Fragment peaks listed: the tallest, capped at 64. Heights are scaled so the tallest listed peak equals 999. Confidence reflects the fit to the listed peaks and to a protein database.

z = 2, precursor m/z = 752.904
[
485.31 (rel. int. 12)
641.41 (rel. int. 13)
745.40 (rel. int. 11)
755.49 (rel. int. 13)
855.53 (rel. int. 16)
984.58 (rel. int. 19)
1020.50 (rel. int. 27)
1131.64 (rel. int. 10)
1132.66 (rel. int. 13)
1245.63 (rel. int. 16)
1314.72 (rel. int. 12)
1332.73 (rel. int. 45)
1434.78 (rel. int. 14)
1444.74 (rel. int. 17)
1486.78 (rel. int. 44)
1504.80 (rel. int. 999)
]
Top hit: ATSNFETLRPQLK - probable
Modified residues: none
Protein: Eukaryotic translation initiation factor 3 subunit M (PDIGIT_LOCUS14988, A0A9W4UWS2)
Protein positions: 149-161
Precursor neutral mass: 1503.793 Da
Residues whose order the peaks leave open: A1-T2, S3-N4, T7-L8, P10-Q11, L12-K13
Annotation:
485.31 → y4+
641.41 → y5+
855.53 → y7+
984.58 → y8+
1131.64 → y9+
1332.73 → y11+
1020.50 → b9+
1245.63 → b11+
1314.72 → y11-H2O+

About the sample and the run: Origin (species): Periconia digitata. The sample: strain: Y3 (CNCM I-4278); material: mycelium. Cleavage enzyme: trypsin. Instrument for these spectra: timsTOF Pro.